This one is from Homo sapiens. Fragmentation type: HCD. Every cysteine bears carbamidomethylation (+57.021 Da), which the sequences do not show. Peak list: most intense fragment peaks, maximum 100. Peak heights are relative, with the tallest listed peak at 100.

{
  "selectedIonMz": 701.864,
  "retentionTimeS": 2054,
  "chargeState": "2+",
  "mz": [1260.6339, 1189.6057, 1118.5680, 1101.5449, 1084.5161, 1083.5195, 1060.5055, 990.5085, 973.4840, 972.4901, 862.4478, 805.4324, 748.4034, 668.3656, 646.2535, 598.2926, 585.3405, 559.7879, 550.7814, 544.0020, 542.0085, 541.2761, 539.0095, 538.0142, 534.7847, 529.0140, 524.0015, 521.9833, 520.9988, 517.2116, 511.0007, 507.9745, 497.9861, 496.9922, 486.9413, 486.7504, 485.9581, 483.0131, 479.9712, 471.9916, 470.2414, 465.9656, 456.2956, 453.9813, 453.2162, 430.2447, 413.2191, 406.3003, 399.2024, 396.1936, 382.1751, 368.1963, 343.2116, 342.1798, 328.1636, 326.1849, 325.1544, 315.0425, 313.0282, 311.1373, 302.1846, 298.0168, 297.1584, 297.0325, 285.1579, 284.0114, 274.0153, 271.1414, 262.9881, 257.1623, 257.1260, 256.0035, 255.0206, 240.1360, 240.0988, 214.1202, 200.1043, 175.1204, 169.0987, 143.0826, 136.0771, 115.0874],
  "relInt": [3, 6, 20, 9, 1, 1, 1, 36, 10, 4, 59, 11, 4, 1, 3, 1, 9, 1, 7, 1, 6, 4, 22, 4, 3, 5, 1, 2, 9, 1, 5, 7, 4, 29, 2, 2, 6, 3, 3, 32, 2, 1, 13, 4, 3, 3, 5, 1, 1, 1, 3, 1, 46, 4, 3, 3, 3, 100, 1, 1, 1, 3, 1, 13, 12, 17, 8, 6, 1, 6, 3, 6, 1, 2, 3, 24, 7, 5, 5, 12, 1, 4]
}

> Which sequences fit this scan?
- AAAAQQGGYEIPAR [0.99]

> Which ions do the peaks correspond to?
a2 (115.0874), imm. Y (136.0771), b2 (143.0826), int PA (169.0987), y1 (175.1204), int AQ (200.1043), b3 (214.1202), int QQ (257.1260), a4 (257.1623), int AAQ (271.1414), b4 (285.1579), y3-NH3 (326.1849), int AQQ (328.1636), int AAAQ (342.1798), y3 (343.2116), b5-NH3 (396.1936), int AAQQ (399.2024), b5 (413.2191), y4 (456.2956), y9-H2O++ (486.7504), b6 (541.2761), y10-H2O++ (550.7814), y10++ (559.7879), y5 (585.3405), y6 (748.4034), y7 (805.4324), y8 (862.4478), y9-H2O (972.4901), y9-NH3 (973.4840), y9 (990.5085), b11 (1060.5055), y10-NH3 (1101.5449), y10 (1118.5680), y11 (1189.6057), y12 (1260.6339)

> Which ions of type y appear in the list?
y1, y3, y4, y5, y6, y7, y8, y9, y10, y11 and y12.

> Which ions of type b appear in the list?
b2, b3, b4, b5, b6 and b11.

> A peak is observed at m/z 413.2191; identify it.
m/z 413.2191 represents b5, namely the first 5 residues (AAAAQ), charge 1+.

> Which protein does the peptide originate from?
Kinesin light chain 1 (KLC1, Q07866), residues 199 to 212; it is shared, with other genes numbering 1.